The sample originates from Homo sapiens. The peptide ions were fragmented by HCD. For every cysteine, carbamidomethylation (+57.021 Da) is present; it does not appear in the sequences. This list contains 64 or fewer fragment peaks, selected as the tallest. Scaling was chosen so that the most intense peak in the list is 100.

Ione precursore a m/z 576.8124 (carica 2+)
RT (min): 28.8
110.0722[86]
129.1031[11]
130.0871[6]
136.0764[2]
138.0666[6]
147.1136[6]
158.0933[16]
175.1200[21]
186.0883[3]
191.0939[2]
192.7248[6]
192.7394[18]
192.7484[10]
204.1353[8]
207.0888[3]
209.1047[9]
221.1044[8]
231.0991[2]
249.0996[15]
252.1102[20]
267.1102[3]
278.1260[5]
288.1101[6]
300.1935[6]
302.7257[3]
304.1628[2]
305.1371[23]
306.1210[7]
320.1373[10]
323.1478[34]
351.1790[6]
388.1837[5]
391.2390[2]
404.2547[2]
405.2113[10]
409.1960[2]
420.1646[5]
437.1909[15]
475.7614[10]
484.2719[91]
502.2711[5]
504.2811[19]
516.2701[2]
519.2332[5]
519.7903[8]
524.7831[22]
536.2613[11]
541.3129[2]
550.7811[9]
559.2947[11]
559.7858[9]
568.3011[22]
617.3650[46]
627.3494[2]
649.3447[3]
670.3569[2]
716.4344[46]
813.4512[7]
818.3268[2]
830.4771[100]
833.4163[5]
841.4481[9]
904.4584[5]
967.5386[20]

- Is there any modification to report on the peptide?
  None to report.

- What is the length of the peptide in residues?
  Residue count: 10.

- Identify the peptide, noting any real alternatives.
  NAHNVIVTER
Chance of being right: 0.99
Also possible: none in contention

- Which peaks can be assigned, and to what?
  immonium H 110.0722; a2 158.0933; y1 175.1200; b2 186.0883; internal AH 209.1047; internal TE 231.0991; internal HN 252.1102; y2 304.1628; b3-H2O 305.1371; b3-NH3 306.1210; b3 323.1478; internal HNV 351.1790; y3-NH3 388.1837; y3 405.2113; a4 409.1960; b4-NH3 420.1646; b4 437.1909; y8-NH3^2 475.7614; y8^2 484.2719; y4 504.2811; b5-NH3 519.2332; y9^2 519.7903; b5 536.2613; precursor-NH3^2 568.3011; y5 617.3650; b6 649.3447; y6 716.4344; y7-NH3 813.4512; y7 830.4771; y8 967.5386

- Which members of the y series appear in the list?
  y1, y2, y3, y4, y5, y6, y7, y8 and y9.